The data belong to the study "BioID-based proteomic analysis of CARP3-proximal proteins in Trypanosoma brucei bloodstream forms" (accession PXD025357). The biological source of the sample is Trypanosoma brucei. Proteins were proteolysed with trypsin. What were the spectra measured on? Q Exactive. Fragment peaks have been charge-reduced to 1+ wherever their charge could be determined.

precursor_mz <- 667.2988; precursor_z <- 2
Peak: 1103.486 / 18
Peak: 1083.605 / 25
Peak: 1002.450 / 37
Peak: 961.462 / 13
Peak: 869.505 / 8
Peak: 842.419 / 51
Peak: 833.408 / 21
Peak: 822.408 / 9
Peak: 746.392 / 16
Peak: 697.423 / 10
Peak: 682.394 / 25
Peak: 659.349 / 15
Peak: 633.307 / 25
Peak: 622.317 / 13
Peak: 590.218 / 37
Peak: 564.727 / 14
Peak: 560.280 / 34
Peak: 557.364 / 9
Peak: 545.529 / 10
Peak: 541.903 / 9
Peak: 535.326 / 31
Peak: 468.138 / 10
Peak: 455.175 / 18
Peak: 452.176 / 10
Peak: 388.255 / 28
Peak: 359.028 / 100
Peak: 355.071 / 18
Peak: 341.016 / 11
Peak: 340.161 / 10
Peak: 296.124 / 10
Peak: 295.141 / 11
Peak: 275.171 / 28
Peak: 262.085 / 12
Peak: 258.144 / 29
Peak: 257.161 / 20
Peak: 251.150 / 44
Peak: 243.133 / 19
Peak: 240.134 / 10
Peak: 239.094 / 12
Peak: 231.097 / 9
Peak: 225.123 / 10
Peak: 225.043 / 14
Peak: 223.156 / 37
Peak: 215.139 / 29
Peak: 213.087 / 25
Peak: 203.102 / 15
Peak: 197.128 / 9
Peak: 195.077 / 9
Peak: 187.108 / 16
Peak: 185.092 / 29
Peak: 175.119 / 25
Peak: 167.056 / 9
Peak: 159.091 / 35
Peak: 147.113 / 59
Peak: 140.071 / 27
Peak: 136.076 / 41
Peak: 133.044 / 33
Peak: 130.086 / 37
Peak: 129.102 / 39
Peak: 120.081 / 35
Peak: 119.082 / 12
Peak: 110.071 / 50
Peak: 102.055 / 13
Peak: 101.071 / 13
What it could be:
  ETTC[+57.0215]C[+57.0215]FFLQK | very high, 99%
Modified residues: carbamidomethylation on C4 and carbamidomethylation on C5 | Calculated monoisotopic mass: 1332.5842 Da | Protein: C3H1-type domain-containing protein (Tb10.389.1410, Q389B0) | Protein's organism: Trypanosoma brucei | Precursor neutral mass: 1332.583 Da
Labelled peaks:
- y1 +K, 147.113
- y2 +Q, 275.171
- y3 +L, 388.255
- y4 +F, 535.326
- y5 +F, 682.394
- y6 +C[+57.0215], 842.419
- y7 +C[+57.0215], 1002.450
- y8 +T, 1103.486
- b2 +ET, 231.097
- y1-H2O, 129.102
- y1-NH3, 130.086
- y2-H2O, 257.161
- y2-NH3, 258.144
- b2-H2O, 213.087
- a1, 102.055
- a2, 203.102
- int. C[+57.0215]FF, 455.175
- int. C[+57.0215]C[+57.0215]F, 468.138
- immonium Q, 101.071
- immonium F, 120.081
- immonium C(cam), 133.044